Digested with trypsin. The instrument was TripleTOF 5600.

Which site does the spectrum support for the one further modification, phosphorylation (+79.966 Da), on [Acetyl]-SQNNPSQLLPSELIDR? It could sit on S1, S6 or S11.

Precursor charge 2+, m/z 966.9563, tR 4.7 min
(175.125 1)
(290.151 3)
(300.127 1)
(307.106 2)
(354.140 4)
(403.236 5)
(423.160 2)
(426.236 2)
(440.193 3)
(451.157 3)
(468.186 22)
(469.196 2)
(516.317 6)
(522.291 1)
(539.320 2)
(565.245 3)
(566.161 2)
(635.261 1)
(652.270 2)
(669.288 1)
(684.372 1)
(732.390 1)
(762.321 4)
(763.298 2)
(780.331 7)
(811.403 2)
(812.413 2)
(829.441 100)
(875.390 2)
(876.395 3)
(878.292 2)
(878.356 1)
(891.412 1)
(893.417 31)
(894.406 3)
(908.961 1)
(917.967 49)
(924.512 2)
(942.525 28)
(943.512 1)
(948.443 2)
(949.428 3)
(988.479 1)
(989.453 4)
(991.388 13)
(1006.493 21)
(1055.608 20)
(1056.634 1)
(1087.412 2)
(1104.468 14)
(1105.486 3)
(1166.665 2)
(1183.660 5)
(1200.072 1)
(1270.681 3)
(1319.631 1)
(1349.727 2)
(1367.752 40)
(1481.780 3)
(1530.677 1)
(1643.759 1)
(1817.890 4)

Assigned site S1: [Acetyl]-S[Phospho]QNNPSQLLPSELIDR. The evidence from y11 at 1270.681, y12 at 1367.752 and y13 at 1481.780 fits S1 and not S6. The ions y7 at 829.441, y8 at 942.525 and y12 at 1367.752 fit S1 and not S11.

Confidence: 99%
Ion assignments:
290.151 y2
354.140 b3-H3PO4
403.236 y3
426.236 int PSQL
468.186 b4-H3PO4
516.317 y4
539.320 int PSQLL
565.245 b5-H3PO4
566.161 b4
652.270 b6-H3PO4
684.372 y12++
732.390 y6
780.331 b7-H3PO4
812.413 y7-NH3
829.441 y7
878.292 b7
893.417 b8-H3PO4
917.967 prec-H3PO4++
924.512 y8-H2O
942.525 y8
991.388 b8
1006.493 b9-H3PO4
1055.608 y9
1104.468 b9
1183.660 y10
1270.681 y11
1319.631 b12-H3PO4
1349.727 y12-H2O
1367.752 y12
1481.780 y13
1530.677 b13
1643.759 b14